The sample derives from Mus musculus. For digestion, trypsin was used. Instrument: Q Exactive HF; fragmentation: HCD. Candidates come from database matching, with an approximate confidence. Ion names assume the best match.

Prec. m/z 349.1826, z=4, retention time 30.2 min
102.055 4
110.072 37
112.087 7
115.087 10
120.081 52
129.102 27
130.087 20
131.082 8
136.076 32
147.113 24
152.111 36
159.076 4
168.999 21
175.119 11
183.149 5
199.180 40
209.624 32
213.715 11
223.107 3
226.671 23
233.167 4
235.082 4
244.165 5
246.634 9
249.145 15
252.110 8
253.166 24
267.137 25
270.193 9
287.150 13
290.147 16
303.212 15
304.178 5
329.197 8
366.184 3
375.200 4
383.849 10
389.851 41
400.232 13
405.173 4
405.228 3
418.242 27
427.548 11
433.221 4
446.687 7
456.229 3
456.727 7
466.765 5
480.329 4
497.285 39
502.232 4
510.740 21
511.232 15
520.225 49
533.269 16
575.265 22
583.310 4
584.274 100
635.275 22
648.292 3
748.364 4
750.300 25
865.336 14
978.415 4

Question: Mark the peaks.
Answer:
y1 147.113
y2 303.212
y2(2+) 152.111
y3 418.242
y3(2+) 209.624
y4 533.269
y4(2+) 267.137
y5 648.292
y8(2+) 510.740
y9(2+) 584.274
y9(3+) 389.851
y10(3+) 427.548
y1-H2O 129.102
y1-NH3 130.087
y3-H2O 400.232
y9-H2O(2+) 575.265
a2 199.180
FR internal 304.178
FRE internal 433.221
imm. E 102.055
imm. R-NH3 112.087
imm. F 120.081

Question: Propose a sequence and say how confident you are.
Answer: LIFRESDN(+0.98)DRK
Posterior probability: 99%

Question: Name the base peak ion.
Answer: m/z 584.274 is labelled y9(2+), which refers to the last 9 residues (FRESDNDRK), charge 2+.

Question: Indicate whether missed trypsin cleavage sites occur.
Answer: Missed cleavages: 2; C-terminal to R4 and R10.